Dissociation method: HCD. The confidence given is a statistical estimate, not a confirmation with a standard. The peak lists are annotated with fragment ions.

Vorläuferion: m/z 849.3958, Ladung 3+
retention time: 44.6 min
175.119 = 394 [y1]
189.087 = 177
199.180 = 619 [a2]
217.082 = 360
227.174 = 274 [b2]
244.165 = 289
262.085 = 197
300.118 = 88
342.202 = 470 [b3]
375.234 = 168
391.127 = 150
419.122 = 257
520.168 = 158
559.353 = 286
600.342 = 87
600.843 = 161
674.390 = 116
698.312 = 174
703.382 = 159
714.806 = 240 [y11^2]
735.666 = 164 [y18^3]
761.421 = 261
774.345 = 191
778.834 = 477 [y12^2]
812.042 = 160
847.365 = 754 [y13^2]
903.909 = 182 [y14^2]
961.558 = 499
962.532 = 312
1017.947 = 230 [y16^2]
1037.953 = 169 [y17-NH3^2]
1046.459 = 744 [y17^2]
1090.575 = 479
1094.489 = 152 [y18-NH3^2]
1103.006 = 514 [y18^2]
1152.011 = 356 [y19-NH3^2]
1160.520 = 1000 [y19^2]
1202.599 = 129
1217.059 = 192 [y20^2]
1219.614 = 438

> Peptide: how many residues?
Number of residues: 21.

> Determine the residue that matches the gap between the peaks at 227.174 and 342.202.
Difference 115.028, in line with aspartate (D) (residue mass 115.027).

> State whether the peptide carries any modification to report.
Yes. Reportable: carbamidomethylation on C12.

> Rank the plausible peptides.
ILDLGNNIHQWC(+57.02)GSNSNRYER
How sure: strong